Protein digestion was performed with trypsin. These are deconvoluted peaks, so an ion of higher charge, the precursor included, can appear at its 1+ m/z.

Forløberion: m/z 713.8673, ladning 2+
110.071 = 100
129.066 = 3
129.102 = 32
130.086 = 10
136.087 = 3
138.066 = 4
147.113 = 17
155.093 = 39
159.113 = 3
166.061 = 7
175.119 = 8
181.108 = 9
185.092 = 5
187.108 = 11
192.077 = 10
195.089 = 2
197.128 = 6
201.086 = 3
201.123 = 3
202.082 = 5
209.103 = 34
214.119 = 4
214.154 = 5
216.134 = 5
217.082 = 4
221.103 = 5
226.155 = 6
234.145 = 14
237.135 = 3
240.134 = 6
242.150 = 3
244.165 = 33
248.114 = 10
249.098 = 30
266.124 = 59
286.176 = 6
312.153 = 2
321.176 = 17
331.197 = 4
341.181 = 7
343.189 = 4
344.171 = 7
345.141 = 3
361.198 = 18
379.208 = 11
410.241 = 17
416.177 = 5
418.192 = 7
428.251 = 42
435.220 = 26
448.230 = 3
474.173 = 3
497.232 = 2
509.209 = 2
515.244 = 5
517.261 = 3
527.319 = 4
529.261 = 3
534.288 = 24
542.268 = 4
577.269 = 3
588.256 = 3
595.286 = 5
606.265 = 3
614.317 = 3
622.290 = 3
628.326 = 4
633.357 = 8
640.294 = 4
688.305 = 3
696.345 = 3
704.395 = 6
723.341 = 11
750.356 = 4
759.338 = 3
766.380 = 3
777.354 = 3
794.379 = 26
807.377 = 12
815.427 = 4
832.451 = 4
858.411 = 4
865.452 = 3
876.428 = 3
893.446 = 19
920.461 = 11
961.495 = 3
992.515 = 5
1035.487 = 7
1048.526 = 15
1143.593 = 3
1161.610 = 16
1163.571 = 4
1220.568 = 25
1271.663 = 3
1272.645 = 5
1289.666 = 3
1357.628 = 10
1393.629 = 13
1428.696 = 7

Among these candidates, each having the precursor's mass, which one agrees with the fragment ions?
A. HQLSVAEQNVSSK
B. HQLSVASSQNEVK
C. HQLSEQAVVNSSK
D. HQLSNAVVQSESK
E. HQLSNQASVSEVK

C, that is, HQLSEQAVVNSSK. Matched b and y ion counts: 11 for A, 7 for B, 19 for C, 8 for D and 7 for E.

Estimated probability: 99%
Peak identities:
110.071  immonium H
129.102  y1-H2O
130.086  y1-NH3
147.113  y1
201.123  int(LS)
202.082  int(NS)
214.119  int(VN)
214.154  int(QL-CO)
216.134  y2-H2O
217.082  int(SE)
234.145  y2
242.150  int(QL)
248.114  b2-H2O
249.098  b2-NH3
266.124  b2
321.176  y3
345.141  int(SEQ)
361.198  b3-H2O
379.208  b3
416.177  int(SEQA)
418.192  y4-NH3
435.220  y4
448.230  b4-H2O
517.261  y5-NH3
534.288  y5
577.269  b5-H2O
595.286  b5
633.357  y6
704.395  y7
723.341  b6
766.380  a7
777.354  b7-NH3
794.379  b7
815.427  y8-NH3
832.451  y8
865.452  a8
876.428  b8-NH3
893.446  b8
961.495  y9
992.515  b9
1048.526  y10
1143.593  y11-H2O
1161.610  y11
1271.663  y12-H2O
1272.645  y12-NH3
1289.666  y12